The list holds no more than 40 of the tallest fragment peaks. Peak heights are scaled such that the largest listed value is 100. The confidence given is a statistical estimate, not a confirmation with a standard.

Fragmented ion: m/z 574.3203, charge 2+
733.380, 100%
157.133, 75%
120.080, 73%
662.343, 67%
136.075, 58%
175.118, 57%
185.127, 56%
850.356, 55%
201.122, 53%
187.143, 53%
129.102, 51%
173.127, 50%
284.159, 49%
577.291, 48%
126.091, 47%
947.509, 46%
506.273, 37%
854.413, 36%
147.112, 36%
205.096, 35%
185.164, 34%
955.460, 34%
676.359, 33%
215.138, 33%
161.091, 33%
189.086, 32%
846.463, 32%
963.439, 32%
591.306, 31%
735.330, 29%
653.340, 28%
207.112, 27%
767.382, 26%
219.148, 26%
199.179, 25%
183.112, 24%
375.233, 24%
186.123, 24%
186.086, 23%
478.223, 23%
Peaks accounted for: 173.13 a(2), 175.12 y(1), 183.11 b(2)-H2O, 201.12 b(2), 284.16 b(3)-H2O, 478.22 y(4), 591.31 y(5), 662.34 y(6), 733.38 y(7), 846.46 y(8), 947.51 y(9)
Leading candidate: VTTLAALDSTR - confident, 99%
Modifications: none
Mass error: +1.4 ppm
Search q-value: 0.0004
Observed mass: 1146.626 Da
Stretches of unproven order: V1-T2, D8-T10

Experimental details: Experimental condition: organism: mouse gut microbiome with Escherichia coli spike-in; material: feces peptides spiked with E. coli peptides; treatment: 13C-labeled E. coli peptide spike-in; dose: 50 atom% 13C. The proteins were cleaved with trypsin. Run on Orbitrap Fusion, fragmented with HCD.